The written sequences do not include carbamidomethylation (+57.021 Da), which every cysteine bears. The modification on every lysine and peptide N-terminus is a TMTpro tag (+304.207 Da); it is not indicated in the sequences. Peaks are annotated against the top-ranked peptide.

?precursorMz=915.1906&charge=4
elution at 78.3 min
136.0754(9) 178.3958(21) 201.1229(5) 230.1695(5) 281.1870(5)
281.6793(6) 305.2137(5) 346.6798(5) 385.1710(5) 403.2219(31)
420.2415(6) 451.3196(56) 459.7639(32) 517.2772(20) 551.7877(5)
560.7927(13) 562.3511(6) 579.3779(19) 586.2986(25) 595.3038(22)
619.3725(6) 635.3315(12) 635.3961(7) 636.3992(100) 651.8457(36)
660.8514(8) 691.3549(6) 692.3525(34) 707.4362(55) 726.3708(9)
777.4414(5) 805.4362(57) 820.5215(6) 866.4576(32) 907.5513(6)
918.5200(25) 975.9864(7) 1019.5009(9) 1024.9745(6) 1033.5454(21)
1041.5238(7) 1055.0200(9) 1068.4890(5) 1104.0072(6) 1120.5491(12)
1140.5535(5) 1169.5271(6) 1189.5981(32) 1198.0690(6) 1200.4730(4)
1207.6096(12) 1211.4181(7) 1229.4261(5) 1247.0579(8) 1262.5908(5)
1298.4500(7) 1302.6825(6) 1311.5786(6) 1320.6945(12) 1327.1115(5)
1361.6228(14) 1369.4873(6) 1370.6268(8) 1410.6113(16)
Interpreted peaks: int(SL) = 201.1229 | y_2-NH3²⁺ = 281.6793 | whole tag = 305.2137 | b_1 = 420.2415 | y_1 = 451.3196 | y_2-NH3 = 562.3511 | y_2 = 579.3779 | y_3-NH3 = 619.3725 | b_3 = 635.3315 | y_3 = 636.3992 | b_4 = 692.3525 | y_4 = 707.4362 | a_5 = 777.4414 | b_5 = 805.4362 | y_5 = 820.5215 | y_6 = 907.5513 | b_6 = 918.5200 | y_16-H3PO4²⁺ = 975.9864 | y_17-H3PO4²⁺ = 1019.5009 | y_16²⁺ = 1024.9745 | b_7 = 1033.5454 | b_18²⁺ = 1041.5238 | y_18-H3PO4²⁺ = 1055.0200 | y_17²⁺ = 1068.4890 | y_18²⁺ = 1104.0072 | y_19-H3PO4²⁺ = 1120.5491 | b_20-H3PO4²⁺ = 1140.5535 | y_19²⁺ = 1169.5271 | b_9-H2O = 1189.5981 | b_21-H3PO4²⁺ = 1198.0690 | b_9 = 1207.6096 | b_21²⁺ = 1247.0579 | b_22-H3PO4²⁺ = 1262.5908 | b_10-H2O = 1302.6825 | b_22²⁺ = 1311.5786 | b_10 = 1320.6945 | b_23-H3PO4²⁺ = 1327.1115 | y_23-H2O²⁺ = 1361.6228 | y_23²⁺ = 1370.6268 | b_24-H2O²⁺ = 1410.6113
Proposed peptide: DSQGLLDSSLMASGTASRS(ph)EDEESLAGQK (65%); DSQGLLDSSLMASGTAS(ph)RSEDEESLAGQK (20%); DSQGLLDSSLMASGT(ph)ASRSEDEESLAGQK (10%)
Taxon: Homo sapiens
Observed mass: 3656.733 Da

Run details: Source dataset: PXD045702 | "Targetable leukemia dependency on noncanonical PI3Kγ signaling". Organism(s): Homo sapiens. The sample was digested using trypsin. Precursors were fragmented using HCD; instrument: Orbitrap Fusion Lumos.